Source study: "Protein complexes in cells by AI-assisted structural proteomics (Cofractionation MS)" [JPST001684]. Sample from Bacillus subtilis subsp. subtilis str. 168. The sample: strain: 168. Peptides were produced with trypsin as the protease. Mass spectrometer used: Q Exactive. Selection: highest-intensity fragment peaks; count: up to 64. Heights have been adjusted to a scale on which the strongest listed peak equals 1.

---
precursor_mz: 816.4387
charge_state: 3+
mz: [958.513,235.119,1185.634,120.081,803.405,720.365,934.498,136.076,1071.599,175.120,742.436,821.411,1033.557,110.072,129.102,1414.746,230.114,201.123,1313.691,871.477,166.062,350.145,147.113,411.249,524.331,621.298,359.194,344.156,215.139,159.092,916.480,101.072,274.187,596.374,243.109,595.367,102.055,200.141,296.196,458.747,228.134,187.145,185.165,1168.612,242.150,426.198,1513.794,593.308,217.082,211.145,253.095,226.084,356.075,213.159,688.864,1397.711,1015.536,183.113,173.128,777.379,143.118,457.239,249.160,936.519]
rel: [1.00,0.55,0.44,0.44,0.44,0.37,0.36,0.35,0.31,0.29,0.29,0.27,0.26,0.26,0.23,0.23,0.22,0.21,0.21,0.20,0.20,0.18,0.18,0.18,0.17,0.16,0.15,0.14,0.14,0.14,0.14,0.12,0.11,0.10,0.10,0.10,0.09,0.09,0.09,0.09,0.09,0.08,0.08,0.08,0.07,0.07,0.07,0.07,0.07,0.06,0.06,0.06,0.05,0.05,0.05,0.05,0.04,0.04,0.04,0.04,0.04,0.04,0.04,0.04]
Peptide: PHDTGLVTLVTQNLSEFALHVR
Reliability: 99%
Modifications: none | Precursor mass error: -1.1 ppm | Matched intensity: 82% | Bond coverage: 18 of 21 | From protein: Formate-dependent phosphoribosylglycinamide formyltransferase (purT, P39771) | Neutral mass: 2446.294 Da
Fragment annotation:
101.072	Imm-Q
102.055	Imm-E
110.072	Imm-H
120.081	Imm-F
173.128	internal-VT-CO
175.120	y1
183.113	internal-VT-H2O
185.165	internal-LV-CO
187.145	internal-TL-CO
200.141	internal-NL-CO
201.123	internal-VT
213.159	internal-LV
215.139	internal-TL
217.082	internal-DT
228.134	internal-NL
230.114	internal-TQ
235.119	b2
243.109	internal-QN
253.095	internal-HD
274.187	y2
344.156	internal-TQN
350.145	b3
411.249	y3
457.239	internal-TQNL
458.747	b9-H2O^2+
524.331	y4
593.308	a6
595.367	y5
621.298	b6
688.864	b13^2+
720.365	b7
742.436	y6
803.405	b8-H2O
821.411	b8
871.477	y7
916.480	b9-H2O
934.498	b9
958.513	y8
1033.557	b10
1071.599	y9
1168.612	y10-NH3
1185.634	y10
1313.691	y11
1397.711	y12-NH3
1414.746	y12
1513.794	y13